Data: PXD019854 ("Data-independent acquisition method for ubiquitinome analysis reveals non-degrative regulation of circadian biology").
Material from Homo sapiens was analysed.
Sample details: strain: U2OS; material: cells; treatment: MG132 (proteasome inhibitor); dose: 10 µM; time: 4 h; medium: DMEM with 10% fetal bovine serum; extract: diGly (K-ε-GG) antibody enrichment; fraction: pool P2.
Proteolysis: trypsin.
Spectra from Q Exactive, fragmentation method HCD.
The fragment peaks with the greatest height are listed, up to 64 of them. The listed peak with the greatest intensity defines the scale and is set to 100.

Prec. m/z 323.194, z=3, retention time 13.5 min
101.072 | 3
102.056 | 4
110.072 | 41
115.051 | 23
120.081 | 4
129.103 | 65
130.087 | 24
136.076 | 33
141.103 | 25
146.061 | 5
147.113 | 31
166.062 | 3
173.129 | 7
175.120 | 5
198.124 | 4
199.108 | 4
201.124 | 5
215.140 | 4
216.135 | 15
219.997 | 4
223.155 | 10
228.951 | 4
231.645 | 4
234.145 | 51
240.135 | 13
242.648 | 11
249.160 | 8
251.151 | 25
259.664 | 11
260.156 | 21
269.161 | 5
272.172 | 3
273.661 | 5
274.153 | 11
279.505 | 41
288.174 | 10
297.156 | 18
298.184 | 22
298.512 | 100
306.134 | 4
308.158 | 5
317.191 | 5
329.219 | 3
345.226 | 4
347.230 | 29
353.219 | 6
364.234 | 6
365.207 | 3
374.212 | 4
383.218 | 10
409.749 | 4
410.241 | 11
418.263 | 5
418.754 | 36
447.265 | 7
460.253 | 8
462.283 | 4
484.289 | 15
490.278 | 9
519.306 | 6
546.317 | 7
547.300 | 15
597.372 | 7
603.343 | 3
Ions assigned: y1 = 147.11, y2 = 234.15, y3 = 347.23, y5 = 597.37, b3 = 484.29, b3^2 = 242.65, y1-H2O = 129.10, y1-NH3 = 130.09, y2-H2O = 216.14, y3-H2O = 329.22, b4-H2O = 603.34, a1 = 101.07, precursor-H2O^3 = 317.19, internal IHI = 364.23, Imm-H = 110.07
Assignment: QK(+114.04)IHISK
Confidence: 0.99
Modified residues: a diglycine remnant of ubiquitin on K2 | Elemental formula: C42H74N14O12 | Bonds covered: 5 of 6 | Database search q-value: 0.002 | Observed mass: 966.560 Da | Order not shown by the fragments: Q1-K2